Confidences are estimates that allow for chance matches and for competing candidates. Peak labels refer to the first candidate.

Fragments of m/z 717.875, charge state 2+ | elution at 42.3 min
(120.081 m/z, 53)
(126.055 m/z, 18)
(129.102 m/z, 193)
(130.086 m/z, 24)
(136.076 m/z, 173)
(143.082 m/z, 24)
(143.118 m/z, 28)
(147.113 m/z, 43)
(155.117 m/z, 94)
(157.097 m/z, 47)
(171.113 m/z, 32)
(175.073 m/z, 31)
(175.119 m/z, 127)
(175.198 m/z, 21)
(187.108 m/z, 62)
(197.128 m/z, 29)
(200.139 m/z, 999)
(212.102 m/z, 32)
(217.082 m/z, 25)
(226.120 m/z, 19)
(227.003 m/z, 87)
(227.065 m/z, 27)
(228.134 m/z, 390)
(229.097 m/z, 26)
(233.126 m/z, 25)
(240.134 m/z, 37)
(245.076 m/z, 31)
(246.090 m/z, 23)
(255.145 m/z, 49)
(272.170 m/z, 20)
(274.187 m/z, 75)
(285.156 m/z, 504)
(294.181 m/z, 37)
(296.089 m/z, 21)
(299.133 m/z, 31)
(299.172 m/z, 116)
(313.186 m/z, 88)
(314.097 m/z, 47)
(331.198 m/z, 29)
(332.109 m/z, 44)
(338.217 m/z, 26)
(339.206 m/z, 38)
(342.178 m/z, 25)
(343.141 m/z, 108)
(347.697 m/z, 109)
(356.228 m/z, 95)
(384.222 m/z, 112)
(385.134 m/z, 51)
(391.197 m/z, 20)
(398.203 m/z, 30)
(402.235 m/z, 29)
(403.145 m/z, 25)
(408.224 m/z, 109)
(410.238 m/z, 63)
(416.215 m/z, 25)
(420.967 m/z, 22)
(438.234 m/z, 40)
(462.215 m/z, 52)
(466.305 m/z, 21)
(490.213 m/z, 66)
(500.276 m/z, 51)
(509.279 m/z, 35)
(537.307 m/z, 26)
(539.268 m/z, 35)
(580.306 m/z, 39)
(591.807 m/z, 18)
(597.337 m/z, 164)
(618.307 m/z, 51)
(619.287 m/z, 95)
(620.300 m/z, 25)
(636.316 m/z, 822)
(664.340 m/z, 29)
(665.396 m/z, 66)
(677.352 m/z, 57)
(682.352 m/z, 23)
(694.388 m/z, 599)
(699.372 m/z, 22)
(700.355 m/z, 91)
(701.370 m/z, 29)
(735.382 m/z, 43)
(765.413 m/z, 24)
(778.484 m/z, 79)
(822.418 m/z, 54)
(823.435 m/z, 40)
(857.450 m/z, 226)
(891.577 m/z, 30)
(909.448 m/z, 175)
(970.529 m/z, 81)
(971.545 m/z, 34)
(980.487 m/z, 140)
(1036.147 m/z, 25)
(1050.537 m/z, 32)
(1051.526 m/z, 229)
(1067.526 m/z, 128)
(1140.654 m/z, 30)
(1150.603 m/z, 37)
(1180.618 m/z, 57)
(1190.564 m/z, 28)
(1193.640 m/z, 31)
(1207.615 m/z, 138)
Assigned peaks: 147.113 y1 +K; 294.181 y2 +F; 408.224 y3 +N; 539.268 y4 +M; 636.316 y5 +P; 735.382 y6 +V; 822.418 y7 +S; 909.448 y8 +S; 980.487 y9 +A; 1051.526 y10 +A; 1150.603 y11 +V; 1207.615 y12 +G; 228.134 b2 +[+57.0215]-GI; 285.156 b3 +G; 384.222 b4 +V; 700.355 b8; 129.102 y1-H2O; 130.086 y1-NH3; 391.197 y3-NH3; 619.287 y5-NH3; 682.352 b8-H2O; 200.139 a2; 356.228 a4; 143.082 internal-AA; 143.118 internal-IG-CO; 157.097 internal-GV; 171.113 internal-IG; 175.073 internal-SS; 187.108 internal-SV; 197.128 internal-VP; 246.090 internal-MN; 299.172 internal-GVAA; 343.141 internal-PMN; 490.213 internal-PMNF; 120.081 imm. F
Interpretation: [+57.0215]-GIGVAASSVPMNFK
Assignment confidence: moderate, 70%
Close rivals: another sequence or form [very weak, 30%]
Measured neutral mass: 1433.735 Da

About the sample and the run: This sample is of Homo sapiens origin. The proteins had been digested by trypsin. Instrument: Orbitrap Exploris 480; fragmentation: HCD.